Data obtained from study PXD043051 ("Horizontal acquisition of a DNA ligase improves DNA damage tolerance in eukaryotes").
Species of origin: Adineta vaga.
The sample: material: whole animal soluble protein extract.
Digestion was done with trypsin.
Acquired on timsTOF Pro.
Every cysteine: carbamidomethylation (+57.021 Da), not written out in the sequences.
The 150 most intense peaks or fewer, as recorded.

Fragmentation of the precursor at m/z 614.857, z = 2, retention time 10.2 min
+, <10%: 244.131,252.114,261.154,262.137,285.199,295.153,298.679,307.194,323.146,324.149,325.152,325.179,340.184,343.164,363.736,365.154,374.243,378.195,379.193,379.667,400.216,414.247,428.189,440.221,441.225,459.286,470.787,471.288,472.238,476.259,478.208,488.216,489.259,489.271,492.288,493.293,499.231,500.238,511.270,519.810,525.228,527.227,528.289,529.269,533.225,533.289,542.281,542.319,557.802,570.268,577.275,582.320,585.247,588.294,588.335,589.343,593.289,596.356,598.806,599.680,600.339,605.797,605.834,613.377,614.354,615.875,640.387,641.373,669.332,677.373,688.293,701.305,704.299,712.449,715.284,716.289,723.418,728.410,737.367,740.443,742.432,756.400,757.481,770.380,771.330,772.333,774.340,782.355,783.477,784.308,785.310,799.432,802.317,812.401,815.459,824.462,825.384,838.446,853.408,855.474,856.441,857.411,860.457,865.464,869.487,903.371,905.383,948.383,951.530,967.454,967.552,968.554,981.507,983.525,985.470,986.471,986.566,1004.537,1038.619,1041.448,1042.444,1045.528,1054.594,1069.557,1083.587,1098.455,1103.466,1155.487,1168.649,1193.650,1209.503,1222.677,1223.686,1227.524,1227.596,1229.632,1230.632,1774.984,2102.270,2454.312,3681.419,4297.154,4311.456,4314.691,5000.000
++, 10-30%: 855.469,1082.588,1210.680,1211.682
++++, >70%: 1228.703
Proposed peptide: RKENIVDLNK
ID confidence: 99%
Theoretical neutral mass: 1227.6935 Da
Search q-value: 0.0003
Measured neutral mass: 1227.699 Da
Matched peaks:
1228.703  precursor+
855.469  b7+
1082.588  b9+
968.554  b8+
1083.587  b9+ isotope
740.443  b6+
641.373  b5+
712.449  a6+
374.243  y3+
261.154  y2+
613.377  a5+
414.247  b3+
838.446  b7-NH3+
489.271  y4+
472.238  y4-NH3+
528.289  b4+
951.530  b8-NH3+
533.289  b9-NH3++
815.459  y7+
244.131  y2-NH3+
1054.594  y9-H2O+
588.335  y5+
723.418  b6-NH3+
343.164  DLN internal